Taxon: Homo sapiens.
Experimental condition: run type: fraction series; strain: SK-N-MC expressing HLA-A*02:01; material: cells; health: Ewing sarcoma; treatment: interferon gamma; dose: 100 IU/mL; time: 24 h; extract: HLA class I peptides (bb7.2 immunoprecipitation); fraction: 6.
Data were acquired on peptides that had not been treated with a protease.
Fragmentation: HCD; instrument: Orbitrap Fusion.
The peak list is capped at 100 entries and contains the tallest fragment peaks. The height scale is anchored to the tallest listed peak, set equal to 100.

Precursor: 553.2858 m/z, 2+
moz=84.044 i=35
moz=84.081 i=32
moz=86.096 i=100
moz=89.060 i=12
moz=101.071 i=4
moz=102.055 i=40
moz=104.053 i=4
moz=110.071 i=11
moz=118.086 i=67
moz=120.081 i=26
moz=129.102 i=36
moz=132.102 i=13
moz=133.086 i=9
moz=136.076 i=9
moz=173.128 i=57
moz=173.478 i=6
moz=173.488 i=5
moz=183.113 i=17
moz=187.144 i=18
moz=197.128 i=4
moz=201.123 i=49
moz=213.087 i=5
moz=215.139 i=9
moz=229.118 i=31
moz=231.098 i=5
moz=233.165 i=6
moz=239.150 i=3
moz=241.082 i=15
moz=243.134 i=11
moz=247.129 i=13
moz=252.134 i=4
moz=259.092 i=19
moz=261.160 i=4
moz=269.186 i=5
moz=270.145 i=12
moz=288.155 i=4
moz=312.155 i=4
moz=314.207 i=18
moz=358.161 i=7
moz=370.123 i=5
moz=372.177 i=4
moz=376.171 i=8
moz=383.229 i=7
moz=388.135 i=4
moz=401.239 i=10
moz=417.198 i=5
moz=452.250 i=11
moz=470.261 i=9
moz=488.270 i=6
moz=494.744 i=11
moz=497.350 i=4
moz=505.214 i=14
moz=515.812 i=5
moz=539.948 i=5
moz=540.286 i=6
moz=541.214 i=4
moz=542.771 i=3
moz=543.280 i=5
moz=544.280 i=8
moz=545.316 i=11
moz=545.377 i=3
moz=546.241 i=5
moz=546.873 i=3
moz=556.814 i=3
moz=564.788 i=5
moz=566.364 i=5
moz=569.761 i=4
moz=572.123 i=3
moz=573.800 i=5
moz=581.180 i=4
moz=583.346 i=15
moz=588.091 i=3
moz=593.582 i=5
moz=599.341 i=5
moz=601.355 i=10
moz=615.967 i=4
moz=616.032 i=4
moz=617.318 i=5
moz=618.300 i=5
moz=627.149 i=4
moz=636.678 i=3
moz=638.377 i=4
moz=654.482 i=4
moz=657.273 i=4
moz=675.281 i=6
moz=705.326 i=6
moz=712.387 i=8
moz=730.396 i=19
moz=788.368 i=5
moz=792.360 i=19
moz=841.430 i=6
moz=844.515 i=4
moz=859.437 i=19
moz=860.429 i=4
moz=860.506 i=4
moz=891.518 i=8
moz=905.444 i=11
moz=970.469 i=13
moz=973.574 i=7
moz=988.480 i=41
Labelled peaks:
y(1)	118.086
y(2)	247.129
y(3)	376.171
y(4)	505.214
y(5)	618.300
y(6)	705.326
y(7)	792.360
y(8)	905.444
b(2)	201.123
b(3)	314.207
b(4)	401.239
b(5)	488.270
b(6)	601.355
b(7)	730.396
b(8)	859.437
b(9)	988.480
y(2)-H2O	229.118
y(3)-H2O	358.161
b(2)-H2O	183.113
b(4)-H2O	383.229
b(5)-H2O	470.261
b(6)-H2O	583.346
b(7)-H2O	712.387
b(8)-H2O	841.430
b(9)-H2O	970.469
a(2)	173.128
prec-H2O(2+)	544.280
internal-LE-CO	215.139
internal-EE-CO	231.098
internal-EE-H2O	241.082
internal-LE	243.134
internal-EE	259.092
internal-ISS-H2O	270.145
internal-ISS	288.155
internal-EEE-H2O	370.123
internal-LEE	372.177
internal-EEE	388.135
internal-SSLE	417.198
imm E-H2O	84.044
imm L/I	86.096
imm E	102.055
Possible peptides: {"SLISSLEEEV": "99%"}
PTMs: none; Elemental formula: C47H80N10O20; Monoisotopic mass: 1104.5550 Da; Precursor error: +1.8 ppm; Backbone bonds with an ion: 8 of 9; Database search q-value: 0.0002; From protein: Nuclear mitotic apparatus protein 1 (NUMA1, Q14980); Location: 1225-1234; Protein's organism: Homo sapiens